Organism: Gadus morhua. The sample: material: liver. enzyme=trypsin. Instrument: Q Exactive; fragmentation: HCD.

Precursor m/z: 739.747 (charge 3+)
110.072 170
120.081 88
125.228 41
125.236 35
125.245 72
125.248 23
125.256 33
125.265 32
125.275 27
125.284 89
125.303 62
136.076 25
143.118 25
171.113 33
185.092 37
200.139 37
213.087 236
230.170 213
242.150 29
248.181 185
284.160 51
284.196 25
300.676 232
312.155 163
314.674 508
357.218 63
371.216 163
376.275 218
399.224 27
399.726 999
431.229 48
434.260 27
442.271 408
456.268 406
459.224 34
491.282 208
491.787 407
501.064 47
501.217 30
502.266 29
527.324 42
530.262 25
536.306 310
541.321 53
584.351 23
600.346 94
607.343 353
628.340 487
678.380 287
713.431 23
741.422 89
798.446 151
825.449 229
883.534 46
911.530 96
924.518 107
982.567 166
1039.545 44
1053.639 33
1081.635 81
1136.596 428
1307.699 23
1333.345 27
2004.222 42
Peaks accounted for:
m/z 376.275: y1 +K(tmt)
m/z 536.306: y2 +C(cam)
m/z 607.343: y3 +A
m/z 678.380: y4 +A
m/z 825.449: y5 +F
m/z 924.518: y6 +V
m/z 1039.545: y7 +D
m/z 1136.596: y8 +P
m/z 434.260: b2 +(tmt)-GF
m/z 491.282: b3 +G
m/z 628.340: b4 +H
m/z 314.674: b4(2+)
m/z 741.422: b5 +I
m/z 371.216: b5(2+)
m/z 798.446: b6 +G
m/z 399.726: b6(2+)
m/z 911.530: b7 +I
m/z 456.268: b7(2+)
m/z 982.567: b8 +A
m/z 491.787: b8(2+)
m/z 1081.635: b9 +V
m/z 541.321: b9(2+)
m/z 600.346: a4
m/z 713.431: a5
m/z 883.534: a7
m/z 1053.639: a9
m/z 143.118: int(IG-CO)
m/z 171.113: int(IG)
m/z 185.092: int(PD-CO)
m/z 213.087: int(PD)
m/z 242.150: int(GIA)
m/z 284.196: int(IGI)
m/z 312.155: int(VPD)
m/z 459.224: int(PDVF)
m/z 530.262: int(PDVFA)
m/z 110.072: H immonium
m/z 120.081: F immonium
m/z 230.170: cleaved tag
Suggested sequence: (tmt)-GFGHIGIAVPDVFAAC(cam)K(tmt) (prob. 0.99)
PTMs: a TMT 6/10/11-plex tag on the N-terminus, carbamidomethylation on C16 and a TMT 6/10/11-plex tag on K17; Formula: C97[13C]8H163N23[15N]2O25S; Calculated mass: 2216.2182 Da; Explained intensity: 80%; Protein: Lactoylglutathione lyase (glo1, A0A8C4ZAC8); Position in protein: 119-135; Precursor neutral mass: 2216.219 Da; Residues whose order the peaks leave open: G1-F2